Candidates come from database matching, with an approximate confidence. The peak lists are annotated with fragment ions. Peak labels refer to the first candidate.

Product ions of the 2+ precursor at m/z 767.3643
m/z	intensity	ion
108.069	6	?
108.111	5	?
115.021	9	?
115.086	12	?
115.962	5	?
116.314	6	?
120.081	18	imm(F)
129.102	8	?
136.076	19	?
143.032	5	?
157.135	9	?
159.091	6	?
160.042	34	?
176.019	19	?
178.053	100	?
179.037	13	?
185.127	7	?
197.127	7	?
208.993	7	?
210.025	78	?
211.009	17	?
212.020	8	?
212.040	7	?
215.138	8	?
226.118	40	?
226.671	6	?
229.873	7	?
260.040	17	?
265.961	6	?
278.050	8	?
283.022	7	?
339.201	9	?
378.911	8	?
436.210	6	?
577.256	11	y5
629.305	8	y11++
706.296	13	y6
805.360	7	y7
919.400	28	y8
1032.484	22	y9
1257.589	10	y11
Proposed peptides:
- FEPQINVEESEGR - 99%
Modified residues: none; Chemical formula: C65H100N18O25; Calculated monoisotopic mass: 1532.7107 Da; Matched intensity: 19%; Cleavages seen: 6 of 12; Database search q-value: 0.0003; From protein: glycerol kinase (Gykl1, Q8C635); Residues: 487-499; Precursor neutral mass: 1532.714 Da; Order not fixed by the main ion series: F1-E2, P3-Q4, E9-R13

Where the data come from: Organism(s): Mus musculus. Experimental condition: strain: C57BL/6J; material: testis; time: 8 weeks of age; extract: calmodulin immunoprecipitation eluate. For digestion, trypsin was used. Spectra from Q Exactive HF. Charge deconvolution was applied to those fragments whose charge was readable.